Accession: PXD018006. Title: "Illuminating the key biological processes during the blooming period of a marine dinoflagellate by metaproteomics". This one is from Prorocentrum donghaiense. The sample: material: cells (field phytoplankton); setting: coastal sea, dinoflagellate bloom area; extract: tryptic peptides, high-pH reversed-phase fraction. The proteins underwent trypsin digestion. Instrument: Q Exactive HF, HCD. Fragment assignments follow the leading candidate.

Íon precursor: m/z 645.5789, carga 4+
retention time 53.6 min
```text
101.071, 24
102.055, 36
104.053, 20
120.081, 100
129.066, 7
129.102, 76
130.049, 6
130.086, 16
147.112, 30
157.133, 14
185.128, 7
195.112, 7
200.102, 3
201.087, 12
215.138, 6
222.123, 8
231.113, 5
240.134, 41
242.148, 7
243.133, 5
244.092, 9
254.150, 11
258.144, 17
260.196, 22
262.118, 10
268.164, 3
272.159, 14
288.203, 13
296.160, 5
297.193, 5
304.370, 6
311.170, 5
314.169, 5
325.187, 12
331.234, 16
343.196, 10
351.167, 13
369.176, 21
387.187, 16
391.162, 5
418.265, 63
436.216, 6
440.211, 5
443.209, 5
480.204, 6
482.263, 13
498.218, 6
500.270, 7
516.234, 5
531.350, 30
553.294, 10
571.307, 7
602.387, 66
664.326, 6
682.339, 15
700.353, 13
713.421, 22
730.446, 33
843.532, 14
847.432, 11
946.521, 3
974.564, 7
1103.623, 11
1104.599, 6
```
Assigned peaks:
147.112,y1 +K
260.196,y2 +L
331.234,y3 +A
418.265,y4 +S
531.350,y5 +L
602.387,y6 +A
730.446,y7 +Q
843.532,y8 +L
974.564,y9 +M
1103.623,y10 +E
258.144,b2 +EK
387.187,b3 +E
500.270,b4 +L
571.307,b5 +A
700.353,b6 +E
129.102,y1-H2O
130.086,y1-NH3
713.421,y7-NH3
240.134,b2-H2O
369.176,b3-H2O
482.263,b4-H2O
553.294,b5-H2O
682.339,b6-H2O
102.055,a1
157.133,internal LA-CO
185.128,internal LA
200.102,internal QA
201.087,internal AE
215.138,internal EL-CO
242.148,internal LQ
243.133,internal EL
244.092,internal NE
254.150,internal ALS-H2O
262.118,internal FN
272.159,internal ALS
296.160,internal ELA-H2O
314.169,internal ELA
343.196,internal ALSA
391.162,internal EFN
101.071,immonium Q
104.053,immonium M
120.081,immonium F
Proposed sequence: EKELAEFNEEEKEMLQALSALK
Confidence: 99%
PTMs: none; Precursor error: +1.1 ppm; Explained intensity: 85%; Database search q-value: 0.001; Protein: Uncharacterized protein (PCOR1329_LOCUS51777, A0ABN9UUY1); Order not shown by the fragments: E1-K2, F7-K12